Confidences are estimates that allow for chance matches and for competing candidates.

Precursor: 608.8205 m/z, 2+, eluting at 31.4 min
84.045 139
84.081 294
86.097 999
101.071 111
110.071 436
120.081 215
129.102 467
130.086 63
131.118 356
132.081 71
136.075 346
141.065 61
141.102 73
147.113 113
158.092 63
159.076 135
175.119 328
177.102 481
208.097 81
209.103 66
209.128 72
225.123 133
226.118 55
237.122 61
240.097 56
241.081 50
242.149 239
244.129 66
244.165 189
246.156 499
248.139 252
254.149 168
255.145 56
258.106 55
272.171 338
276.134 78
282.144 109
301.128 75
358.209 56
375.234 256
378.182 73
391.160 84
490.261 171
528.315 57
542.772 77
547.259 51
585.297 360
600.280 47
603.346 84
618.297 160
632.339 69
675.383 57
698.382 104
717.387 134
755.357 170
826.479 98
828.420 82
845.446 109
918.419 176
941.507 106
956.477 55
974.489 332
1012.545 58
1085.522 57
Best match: (cam)-FADKLPSEPR (0.85) or something unlisted (0.15)
Modifications: carbamidomethylation on the N-terminus | Formula: C54H85N15O17 | Calculated mass: 1215.6248 Da | Mass error: +1.4 ppm | Explained intensity: 39% | Bonds covered: 7 of 9 | Protein: Homoserine kinase (thrB, Q8XA82) | Location: 52-61 | Taxon: Escherichia coli
Fragment ions:
  84.045 immonium E-H2O
  84.081 immonium K-NH3
  86.097 immonium L/I
  120.081 immonium F
  158.092 y1-NH3
  175.119 y1
  177.102 a1
  248.139 a2
  255.145 y2-NH3
  272.171 y2
  276.134 b2
  391.160 b3
  585.297 y5
  632.339 b5
  698.382 y6
  826.479 y7
  941.507 y8
  1012.545 y9
Probably co-isolated: LQEQNIDSLR (2+), giving b2 242.149, y3 375.234, y4 490.261, y5 603.346, y6 717.387, y7 845.446, y8 974.489

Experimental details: Sample from Escherichia coli. The digesting enzyme was trypsin. The fragmentation method was HCD, and the measurements were made on Q Exactive.